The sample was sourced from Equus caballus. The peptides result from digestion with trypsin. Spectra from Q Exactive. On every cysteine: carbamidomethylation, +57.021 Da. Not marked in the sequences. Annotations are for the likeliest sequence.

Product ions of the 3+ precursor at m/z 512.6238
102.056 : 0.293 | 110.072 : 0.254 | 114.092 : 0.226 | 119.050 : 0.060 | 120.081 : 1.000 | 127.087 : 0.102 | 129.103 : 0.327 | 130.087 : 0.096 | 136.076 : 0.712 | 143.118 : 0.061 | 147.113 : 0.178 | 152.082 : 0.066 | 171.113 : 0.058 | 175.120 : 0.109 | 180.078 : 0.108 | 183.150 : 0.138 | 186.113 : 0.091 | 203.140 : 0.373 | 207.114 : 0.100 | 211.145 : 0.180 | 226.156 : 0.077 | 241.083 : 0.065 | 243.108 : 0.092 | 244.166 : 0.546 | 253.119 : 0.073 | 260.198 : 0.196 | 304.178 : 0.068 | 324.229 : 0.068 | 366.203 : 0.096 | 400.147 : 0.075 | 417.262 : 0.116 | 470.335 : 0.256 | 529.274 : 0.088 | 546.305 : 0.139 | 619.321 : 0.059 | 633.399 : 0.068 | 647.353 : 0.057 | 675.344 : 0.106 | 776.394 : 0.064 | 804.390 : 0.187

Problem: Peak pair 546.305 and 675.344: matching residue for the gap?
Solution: The gap equals 129.039 and corresponds to glutamate (E), which has a residue mass of 129.043.

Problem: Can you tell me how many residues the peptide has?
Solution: 12 amino acid residues.

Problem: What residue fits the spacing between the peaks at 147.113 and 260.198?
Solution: For a gap of 113.085, the match is leucine or isoleucine (L/I), with residue mass 113.084.

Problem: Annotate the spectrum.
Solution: 102.056 -> immonium E, 120.081 -> immonium F, 129.103 -> y1-H2O, 130.087 -> y1-NH3, 136.076 -> immonium Y, 147.113 -> y1, 183.150 -> int PL-CO, 211.145 -> int PL, 260.198 -> y2, 304.178 -> b2, 324.229 -> int PLL, 417.262 -> b3, 470.335 -> y4, 529.274 -> b4-NH3, 546.305 -> b4, 633.399 -> y5, 647.353 -> a5, 675.344 -> b5, 776.394 -> a6, 804.390 -> b6

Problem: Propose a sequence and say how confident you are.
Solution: RFLEEEVYPLLK, probability 0.99

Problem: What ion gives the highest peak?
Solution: At m/z 120.081 the ion is immonium F, which denotes the immonium ion of phenylalanine.

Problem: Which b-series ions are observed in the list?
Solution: b2, b3, b4, b5 and b6.

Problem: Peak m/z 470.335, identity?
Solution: You are looking at y4 at m/z 470.335, which corresponds to the last 4 residues (PLLK), charge 1+.

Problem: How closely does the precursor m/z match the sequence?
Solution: The theoretical value, m/z 512.6205, yields a relative error of +6.5 ppm.